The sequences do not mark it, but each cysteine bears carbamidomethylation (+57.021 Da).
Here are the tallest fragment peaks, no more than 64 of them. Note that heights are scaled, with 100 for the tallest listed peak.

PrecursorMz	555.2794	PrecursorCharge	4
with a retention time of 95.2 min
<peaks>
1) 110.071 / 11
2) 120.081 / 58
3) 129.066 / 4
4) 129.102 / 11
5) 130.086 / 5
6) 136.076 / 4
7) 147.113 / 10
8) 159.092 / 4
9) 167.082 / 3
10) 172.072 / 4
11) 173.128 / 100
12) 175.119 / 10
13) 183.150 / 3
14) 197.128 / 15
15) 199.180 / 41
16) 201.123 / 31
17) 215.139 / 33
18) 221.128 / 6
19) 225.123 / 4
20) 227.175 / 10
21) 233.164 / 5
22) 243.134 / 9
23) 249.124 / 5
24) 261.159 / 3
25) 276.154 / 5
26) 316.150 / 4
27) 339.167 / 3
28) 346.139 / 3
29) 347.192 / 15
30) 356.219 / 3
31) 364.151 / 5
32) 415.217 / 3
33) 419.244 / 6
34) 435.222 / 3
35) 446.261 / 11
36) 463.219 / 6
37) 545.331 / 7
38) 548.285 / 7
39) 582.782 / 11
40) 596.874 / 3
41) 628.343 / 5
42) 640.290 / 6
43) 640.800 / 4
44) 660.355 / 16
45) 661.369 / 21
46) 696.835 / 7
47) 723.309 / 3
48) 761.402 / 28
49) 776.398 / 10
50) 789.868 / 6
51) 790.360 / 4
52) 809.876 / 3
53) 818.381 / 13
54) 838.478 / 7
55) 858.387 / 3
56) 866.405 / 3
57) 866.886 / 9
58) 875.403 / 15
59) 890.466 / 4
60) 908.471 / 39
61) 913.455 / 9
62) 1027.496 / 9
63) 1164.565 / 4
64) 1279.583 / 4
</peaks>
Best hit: LIEINGGELDHNHDLEMIR [99%]
Modified residues: none; Chemical formula: C94H152N28O32S; Calculated monoisotopic mass: 2217.0848 Da; Precursor error: +1.7 ppm; Explained intensity: 30%; Bond coverage: 15 of 18; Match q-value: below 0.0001; Taxon: Mus musculus; Measured neutral mass: 2217.088 Da; Stretches of unproven order: G7-E8, M17-I18
Assignments:
y1 175.119
y3 419.244
y4 548.285
y5 661.369
y6 776.398
y7 913.455
y8 1027.496
y9 1164.565
y9^2+ 582.782
y10 1279.583
y10^2+ 640.290
y11^2+ 696.835
y13^2+ 789.868
y14^2+ 818.381
y15^2+ 875.403
b2 227.175
b3 356.219
y15-H2O^2+ 866.405
y15-NH3^2+ 866.886
a2 199.180
imm H 110.071

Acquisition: Material from Mus musculus was analysed. Cleavage enzyme: trypsin. Mass spectrometer Orbitrap Exploris 480, fragmentation HCD.